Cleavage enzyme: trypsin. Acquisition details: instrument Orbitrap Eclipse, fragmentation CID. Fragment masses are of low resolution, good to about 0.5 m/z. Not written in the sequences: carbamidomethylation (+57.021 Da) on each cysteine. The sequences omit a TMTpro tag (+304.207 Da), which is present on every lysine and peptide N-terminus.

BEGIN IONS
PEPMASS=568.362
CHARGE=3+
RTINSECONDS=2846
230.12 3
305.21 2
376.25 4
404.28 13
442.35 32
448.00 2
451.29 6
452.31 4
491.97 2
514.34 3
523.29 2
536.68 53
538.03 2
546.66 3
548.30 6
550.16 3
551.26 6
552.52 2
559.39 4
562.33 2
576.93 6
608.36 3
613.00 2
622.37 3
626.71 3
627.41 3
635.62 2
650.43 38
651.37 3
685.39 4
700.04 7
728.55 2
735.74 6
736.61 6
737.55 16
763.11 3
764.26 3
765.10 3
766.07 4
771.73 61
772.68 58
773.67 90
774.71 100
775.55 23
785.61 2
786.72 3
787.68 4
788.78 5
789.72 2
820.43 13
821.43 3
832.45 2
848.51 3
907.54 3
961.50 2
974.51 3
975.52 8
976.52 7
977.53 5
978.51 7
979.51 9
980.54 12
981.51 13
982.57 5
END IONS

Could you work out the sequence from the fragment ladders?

Converting the precursor at m/z 568.362 (3+) to neutral mass gives 1702.064 Da.

Starting from a proton (1.007), the b series reads from the N-terminus:
b1 404.28: +403.27 = V with the terminal +304.21
b2 551.26: +146.98 = F
b3 608.36: +57.10 = G
b5 820.43: +212.07 = a gap (could be D + P, or L/I + V, in either order)
From: last b ion; to: whole peptide (MH+ - H2O); difference: 864.63 = tentatively K(+304.21) + K(+304.21)

Result: VFG[212.07 Da][864.63 Da], incomplete where a mass is shown.

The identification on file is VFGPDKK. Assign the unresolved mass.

212.07 = PD (calculated 212.080)
864.63 = K[+304.2071]K[+304.2071] (calculated 864.604)
Peptide mass: 1702.060 Da (calculated).

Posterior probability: 98%
Explained peaks: 376.25 is a1; 404.28 is b1; 442.35 is y2++; 451.29 is y1; 523.29 is a2; 548.30 is y4++; 551.26 is b2; 576.93 is y5++; 608.36 is b3; 650.43 is y6++; 820.43 is b5; 821.43 is b5 13C; 980.54 is y3-H2O; 981.51 is y3-NH3; 982.57 is y3-NH3 13C